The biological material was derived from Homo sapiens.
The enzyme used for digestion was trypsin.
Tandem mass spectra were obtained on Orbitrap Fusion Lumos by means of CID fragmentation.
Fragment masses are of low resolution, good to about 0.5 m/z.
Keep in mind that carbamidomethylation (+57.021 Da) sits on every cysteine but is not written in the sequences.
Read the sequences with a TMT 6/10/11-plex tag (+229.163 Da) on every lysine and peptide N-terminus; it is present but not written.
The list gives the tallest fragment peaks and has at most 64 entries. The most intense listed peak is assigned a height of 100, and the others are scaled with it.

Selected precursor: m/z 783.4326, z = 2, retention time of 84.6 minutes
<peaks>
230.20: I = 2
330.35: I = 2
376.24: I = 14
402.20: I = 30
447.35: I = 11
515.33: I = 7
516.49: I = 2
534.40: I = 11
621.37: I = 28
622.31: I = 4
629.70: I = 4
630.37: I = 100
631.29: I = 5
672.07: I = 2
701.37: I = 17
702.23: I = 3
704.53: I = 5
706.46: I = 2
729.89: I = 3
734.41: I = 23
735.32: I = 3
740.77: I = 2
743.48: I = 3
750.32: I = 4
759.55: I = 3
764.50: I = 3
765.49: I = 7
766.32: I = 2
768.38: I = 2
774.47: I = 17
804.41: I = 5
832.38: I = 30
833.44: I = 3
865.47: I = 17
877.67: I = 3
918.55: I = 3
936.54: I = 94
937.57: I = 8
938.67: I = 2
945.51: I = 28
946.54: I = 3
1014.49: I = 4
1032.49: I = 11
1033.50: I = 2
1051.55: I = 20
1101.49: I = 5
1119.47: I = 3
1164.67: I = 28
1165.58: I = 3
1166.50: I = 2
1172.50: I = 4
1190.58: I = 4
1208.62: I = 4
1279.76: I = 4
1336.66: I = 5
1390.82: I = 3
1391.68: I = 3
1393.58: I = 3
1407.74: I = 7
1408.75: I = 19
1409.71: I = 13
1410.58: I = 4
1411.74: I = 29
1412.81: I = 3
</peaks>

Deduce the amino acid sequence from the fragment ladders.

Precursor m/z = 783.4326, charge = 2+, neutral mass = 1564.851 Da.

In the y series, reading runs from the C-terminus and begins at water plus a proton (19.018):
y1 376.24: +357.22 = K(+229.16)
y2 447.35: +71.11 = A
y3 534.40: +87.05 = S
y4 621.37: +86.97 = S
y5 734.41: +113.04 = L/I
y6 865.47: +131.06 = M
y7 936.54: +71.07 = A
y8 1051.55: +115.01 = D
y9 1164.67: +113.12 = L/I
y10 1279.76: +115.09 = D
Going from the last y ion to the whole peptide (MH+): 286.10 = G with the terminal +229.16

b series, reading in from the N-terminus, initial value a proton (1.007):
b2 402.20: +401.19 = a gap consistent with A + T, or D + G, after taking off the terminal +229.16
b3 515.33: +113.13 = L/I
b4 630.37: +115.04 = D
b5 701.37: +71.00 = A
b6 832.38: +131.01 = M
b7 945.51: +113.13 = L/I
b8 1032.49: +86.98 = S
b9 1119.47: +86.98 = S
b10 1190.58: +71.11 = A
(MH+ - H2O) less the final b ion: 357.27 = K(+229.16)

Sequence matched: GDIDAMISSAK (theoretical mass 1564.854 Da). Caveat: nothing in these steps tells L from I.

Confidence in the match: 0.99
Peak identities:
y1: 376.24
b2: 402.20
y2: 447.35
b3: 515.33
b3 M+1: 516.49
y3: 534.40
y4: 621.37
y4 M+1: 622.31
b4: 630.37
b4 M+1: 631.29
b5: 701.37
b5 M+1: 702.23
y5: 734.41
y5 M+1: 735.32
precursor-H2O 2+: 774.47
a6: 804.41
b6: 832.38
b6 M+1: 833.44
y6: 865.47
y7-H2O: 918.55
y7: 936.54
y7 M+1: 937.57
b7: 945.51
b7 M+1: 946.54
b8-H2O: 1014.49
b8: 1032.49
y8: 1051.55
b9-H2O: 1101.49
b9: 1119.47
y9: 1164.67
y9 M+1: 1165.58
b10-H2O: 1172.50
b10: 1190.58
y10: 1279.76